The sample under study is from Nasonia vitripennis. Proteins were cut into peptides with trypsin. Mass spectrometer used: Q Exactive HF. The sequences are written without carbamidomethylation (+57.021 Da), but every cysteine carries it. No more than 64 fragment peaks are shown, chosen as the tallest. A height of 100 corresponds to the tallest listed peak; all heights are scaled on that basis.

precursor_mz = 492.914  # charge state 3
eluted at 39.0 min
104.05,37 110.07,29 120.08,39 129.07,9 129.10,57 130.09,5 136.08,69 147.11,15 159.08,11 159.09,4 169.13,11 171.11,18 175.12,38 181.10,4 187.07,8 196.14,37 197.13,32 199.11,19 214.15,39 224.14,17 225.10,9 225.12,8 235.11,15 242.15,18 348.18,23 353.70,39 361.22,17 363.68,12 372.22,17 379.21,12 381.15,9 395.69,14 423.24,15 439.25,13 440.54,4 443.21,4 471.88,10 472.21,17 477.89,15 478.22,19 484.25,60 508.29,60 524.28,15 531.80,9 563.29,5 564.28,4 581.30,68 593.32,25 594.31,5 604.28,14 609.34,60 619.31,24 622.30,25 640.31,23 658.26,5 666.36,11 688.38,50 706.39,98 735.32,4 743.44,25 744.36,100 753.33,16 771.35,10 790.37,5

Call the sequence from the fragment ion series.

Neutral precursor mass: 1475.720 Da, from m/z 492.914 at charge 3+.

y series (read from the C-terminus; start 19.018, water plus a proton):
y1 175.12: +156.10 = R
y3 361.22: +186.10 = a mass that would fit S + V
y4 508.29: +147.07 = F
y5 609.34: +101.05 = T
y6 706.39: +97.05 = P
From: last y ion; to: whole peptide (MH+); difference: 770.34 = residues not identified by this step

With a proton (1.007) as the starting point, the b ladder from the N-terminus reads:
b2 242.15: +241.14 = a mass that would fit L/I + Q
b3 379.21: +137.06 = H
b(n) 640.31: +261.10 = a mass that would fit F + N
b(n) 771.35: +131.04 = M

Partial sequence: [gap 241.14]H[gap 261.10]MPTF[gap 186.10]R.

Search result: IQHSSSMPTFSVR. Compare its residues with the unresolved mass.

The gap of 241.14 is IQ, calculated 241.143.
The gap of 261.10 is SSS, calculated 261.096.
The gap of 186.10 is SV, calculated 186.100.
Its calculated mass is 1475.719 Da, and the precursor gives 1475.720.

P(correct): 99%
Explained peaks:
706.39 → y6
508.29 → y4
609.34 → y5
688.38 → y6-H2O
214.15 → a2
120.08 → imm F
353.70 → y6++
175.12 → y1
104.05 → imm M
110.07 → imm H
622.30 → b6-H2O
640.31 → b6
199.11 → int(PT)
242.15 → b2
171.11 → int(PT-CO)
224.14 → b2-H2O
361.22 → y3
753.33 → b7-H2O
235.11 → int(FS)
379.21 → b3
771.35 → b7
225.10 → int(HS)
225.12 → b2-NH3
181.10 → int(PT-H2O)